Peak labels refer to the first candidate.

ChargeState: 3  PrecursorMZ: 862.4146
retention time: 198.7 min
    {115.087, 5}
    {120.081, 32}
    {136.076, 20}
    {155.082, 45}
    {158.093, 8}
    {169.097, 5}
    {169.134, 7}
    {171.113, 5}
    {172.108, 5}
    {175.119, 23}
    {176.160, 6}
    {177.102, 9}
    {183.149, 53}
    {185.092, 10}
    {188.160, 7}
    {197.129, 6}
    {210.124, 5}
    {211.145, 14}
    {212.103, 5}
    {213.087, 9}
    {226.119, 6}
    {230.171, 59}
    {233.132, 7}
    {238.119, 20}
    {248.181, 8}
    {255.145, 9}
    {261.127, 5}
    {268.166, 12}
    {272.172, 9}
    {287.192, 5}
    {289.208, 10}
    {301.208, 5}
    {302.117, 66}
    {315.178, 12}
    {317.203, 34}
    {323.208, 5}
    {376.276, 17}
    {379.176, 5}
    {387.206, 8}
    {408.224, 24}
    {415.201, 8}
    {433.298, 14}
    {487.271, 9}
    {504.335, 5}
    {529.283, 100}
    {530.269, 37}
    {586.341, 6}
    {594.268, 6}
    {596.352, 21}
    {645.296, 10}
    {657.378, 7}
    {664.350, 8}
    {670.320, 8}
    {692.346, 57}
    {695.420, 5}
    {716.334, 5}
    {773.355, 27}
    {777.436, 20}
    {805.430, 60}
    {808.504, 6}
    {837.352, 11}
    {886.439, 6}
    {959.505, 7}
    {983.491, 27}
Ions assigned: [(120.081, "imm F"), (136.076, "imm Y"), (158.093, "y1-NH3"), (175.119, "y1"), (230.171, "whole tag"), (268.166, "LPG internal"), (289.208, "a1"), (302.117, "PGM[Oxidation] internal"), (315.178, "y3-CH4SO"), (317.203, "b1"), (379.176, "y3"), (415.201, "LPGM[Oxidation] internal"), (529.283, "b3"), (530.269, "y5-CH4SO"), (594.268, "y5"), (645.296, "y6-CH4SO"), (664.350, "a4"), (692.346, "b4"), (716.334, "y7-CH4SO"), (773.355, "y8-CH4SO"), (777.436, "a5"), (805.430, "b5"), (837.352, "y8"), (886.439, "y9-CH4SO"), (959.505, "b7"), (983.491, "y10-CH4SO")]
Top candidate: [TMT6plex]-SPDYLPGM[Oxidation]LGFDPLGADSQGM[Oxidation]R [90%]
Formula: C109[13C]4H174N27[15N]O37S2
Monoisotopic mass: 2584.2141 Da
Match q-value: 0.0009
Measured neutral mass: 2584.222 Da
Stretches of unproven order: P2-D3, P6-G7, M8-L14, G15-D17, S18-Q19, G20-M21

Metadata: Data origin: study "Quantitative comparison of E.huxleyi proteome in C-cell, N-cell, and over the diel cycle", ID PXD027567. Derived from Emiliania huxleyi. Proteins were subjected to digestion with trypsin. Fragmentation by HCD; spectra measured on Q Exactive HF.